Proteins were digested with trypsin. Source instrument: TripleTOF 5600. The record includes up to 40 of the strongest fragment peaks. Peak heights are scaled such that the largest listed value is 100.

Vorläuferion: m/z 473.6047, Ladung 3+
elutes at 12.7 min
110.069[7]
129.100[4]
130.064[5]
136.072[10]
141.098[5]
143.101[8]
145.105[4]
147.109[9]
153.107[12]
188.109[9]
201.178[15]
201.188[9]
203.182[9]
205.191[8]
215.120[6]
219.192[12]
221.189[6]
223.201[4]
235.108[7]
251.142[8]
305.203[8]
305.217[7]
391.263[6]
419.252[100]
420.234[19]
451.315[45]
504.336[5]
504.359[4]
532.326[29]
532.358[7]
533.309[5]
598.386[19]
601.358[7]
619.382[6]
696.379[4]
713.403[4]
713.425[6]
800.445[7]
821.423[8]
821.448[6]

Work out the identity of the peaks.
y1 = 451.315, y2 = 598.386, y3 = 713.403, y4 = 800.445, b1 = 419.252, b2 = 532.326, b3 = 619.382, b5 = 821.423, y3-NH3 = 696.379, b3-H2O = 601.358, a1 = 391.263, a2 = 504.336

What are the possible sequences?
{"[iTRAQ8plex]-NLSSDFK[iTRAQ8plex]": "99%"}

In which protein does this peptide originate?
YbaK/aminoacyl-tRNA synthetase-associated domain-containing protein (Ahy_A07g033654, A0A445C9R6), residues 369 to 375; it is shared, with other genes numbering 1.

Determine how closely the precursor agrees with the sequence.
The computed m/z is 473.6082; the error is therefore -7.3 ppm.

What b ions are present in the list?
b1, b2, b3 and b5.